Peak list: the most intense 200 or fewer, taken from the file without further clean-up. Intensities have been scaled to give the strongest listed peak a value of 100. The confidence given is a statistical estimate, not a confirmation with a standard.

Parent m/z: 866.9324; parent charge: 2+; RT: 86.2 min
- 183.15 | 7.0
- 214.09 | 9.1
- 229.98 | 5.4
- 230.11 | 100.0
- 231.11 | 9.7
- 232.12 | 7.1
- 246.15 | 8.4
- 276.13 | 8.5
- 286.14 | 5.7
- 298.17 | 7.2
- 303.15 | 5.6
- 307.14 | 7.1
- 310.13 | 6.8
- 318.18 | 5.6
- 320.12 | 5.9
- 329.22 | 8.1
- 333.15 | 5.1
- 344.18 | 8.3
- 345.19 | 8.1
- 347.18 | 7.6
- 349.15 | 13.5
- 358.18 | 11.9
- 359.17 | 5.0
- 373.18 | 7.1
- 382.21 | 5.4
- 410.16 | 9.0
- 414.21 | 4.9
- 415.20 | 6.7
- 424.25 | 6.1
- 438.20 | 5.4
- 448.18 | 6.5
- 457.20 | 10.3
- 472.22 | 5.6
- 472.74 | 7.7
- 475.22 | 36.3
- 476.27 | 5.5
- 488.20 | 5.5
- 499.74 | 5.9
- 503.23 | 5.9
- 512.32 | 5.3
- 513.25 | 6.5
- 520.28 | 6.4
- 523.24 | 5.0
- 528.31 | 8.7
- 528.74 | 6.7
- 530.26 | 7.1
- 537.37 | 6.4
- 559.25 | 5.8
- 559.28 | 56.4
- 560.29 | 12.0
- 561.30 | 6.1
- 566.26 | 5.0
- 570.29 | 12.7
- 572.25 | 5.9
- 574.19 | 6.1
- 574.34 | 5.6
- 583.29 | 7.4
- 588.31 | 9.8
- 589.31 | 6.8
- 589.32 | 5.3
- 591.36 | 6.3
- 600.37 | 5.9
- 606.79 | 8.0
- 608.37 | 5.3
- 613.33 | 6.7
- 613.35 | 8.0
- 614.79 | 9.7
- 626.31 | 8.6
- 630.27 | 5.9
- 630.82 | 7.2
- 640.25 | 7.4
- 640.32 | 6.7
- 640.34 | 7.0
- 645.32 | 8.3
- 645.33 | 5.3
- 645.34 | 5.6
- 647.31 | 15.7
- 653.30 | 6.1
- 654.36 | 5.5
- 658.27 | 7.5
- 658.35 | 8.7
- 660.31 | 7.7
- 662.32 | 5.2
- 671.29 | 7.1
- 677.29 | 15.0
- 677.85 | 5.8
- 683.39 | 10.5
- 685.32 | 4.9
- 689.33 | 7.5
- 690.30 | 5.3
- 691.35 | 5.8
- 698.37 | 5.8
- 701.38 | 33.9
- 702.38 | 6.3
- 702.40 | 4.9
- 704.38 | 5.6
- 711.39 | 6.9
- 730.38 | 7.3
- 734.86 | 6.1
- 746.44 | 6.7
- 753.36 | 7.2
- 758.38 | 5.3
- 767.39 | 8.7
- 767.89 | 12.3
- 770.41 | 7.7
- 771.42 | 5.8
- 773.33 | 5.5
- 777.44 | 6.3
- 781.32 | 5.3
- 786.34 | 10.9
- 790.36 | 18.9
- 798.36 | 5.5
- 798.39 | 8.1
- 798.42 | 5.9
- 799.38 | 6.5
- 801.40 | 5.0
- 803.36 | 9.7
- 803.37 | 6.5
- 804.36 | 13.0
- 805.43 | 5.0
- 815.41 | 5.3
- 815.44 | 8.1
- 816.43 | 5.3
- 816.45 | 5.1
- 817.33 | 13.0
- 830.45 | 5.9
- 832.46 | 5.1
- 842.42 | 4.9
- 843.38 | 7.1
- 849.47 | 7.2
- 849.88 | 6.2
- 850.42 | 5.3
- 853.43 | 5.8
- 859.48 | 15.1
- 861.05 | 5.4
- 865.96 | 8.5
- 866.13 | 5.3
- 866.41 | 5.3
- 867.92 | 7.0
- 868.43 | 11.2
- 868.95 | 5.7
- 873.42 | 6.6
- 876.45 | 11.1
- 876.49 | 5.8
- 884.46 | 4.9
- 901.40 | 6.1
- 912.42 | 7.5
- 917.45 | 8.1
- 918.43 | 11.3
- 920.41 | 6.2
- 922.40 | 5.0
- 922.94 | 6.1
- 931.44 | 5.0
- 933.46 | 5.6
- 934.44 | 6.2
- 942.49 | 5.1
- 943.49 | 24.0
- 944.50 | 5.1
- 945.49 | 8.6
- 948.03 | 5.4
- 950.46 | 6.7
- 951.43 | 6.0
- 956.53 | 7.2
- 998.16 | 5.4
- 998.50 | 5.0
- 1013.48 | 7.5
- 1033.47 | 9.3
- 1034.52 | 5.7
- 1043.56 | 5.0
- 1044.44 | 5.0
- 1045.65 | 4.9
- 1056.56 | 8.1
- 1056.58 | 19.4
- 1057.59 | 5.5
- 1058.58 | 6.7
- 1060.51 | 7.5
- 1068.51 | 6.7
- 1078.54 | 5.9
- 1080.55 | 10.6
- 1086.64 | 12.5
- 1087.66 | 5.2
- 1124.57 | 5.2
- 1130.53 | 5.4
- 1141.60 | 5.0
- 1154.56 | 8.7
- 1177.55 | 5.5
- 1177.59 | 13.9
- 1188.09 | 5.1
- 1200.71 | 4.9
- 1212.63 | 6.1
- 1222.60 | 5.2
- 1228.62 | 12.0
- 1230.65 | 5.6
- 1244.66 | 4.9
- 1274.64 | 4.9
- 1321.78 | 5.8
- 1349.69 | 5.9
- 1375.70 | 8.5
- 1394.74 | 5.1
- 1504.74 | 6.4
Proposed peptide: TMLELLNQLDGFQPN (confidence 99%)
Mods: none; Precursor error: +0.0 ppm; Bond coverage: 9 of 14; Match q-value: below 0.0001; Organism: Homo sapiens; Neutral mass: 1731.850 Da; Specificity: one end was not made by the enzyme; Residues the ladder does not order: T1-E4, D10-G11, P14-N15
Peak annotations:
230.11	y2
286.14	int(LDG)
320.12	int(DGF)
333.15	int(GFQ)
358.18	y3
448.18	int(DGFQ)
475.22	b4
570.29	b5-H2O
588.31	b5
589.31	b5 13C
677.29	y6
683.39	b6-H2O
701.38	b6
702.38	b6 13C
773.33	y7-NH3
790.36	y7
798.42	b7-NH3
815.44	b7
816.45	b7 13C
901.40	y8-NH3
918.43	y8
943.49	b8
1056.58	b9
1057.59	b9 13C
1058.58	b9 13C2
1154.56	b10-NH3
1228.62	b11
1375.70	b12

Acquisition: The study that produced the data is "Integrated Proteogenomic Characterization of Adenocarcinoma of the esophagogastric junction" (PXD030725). Species of origin: Homo sapiens. Sample conditions: material: esophagogastric junction tissue. Proteolysis: trypsin. The mass spectrometer was autoflex.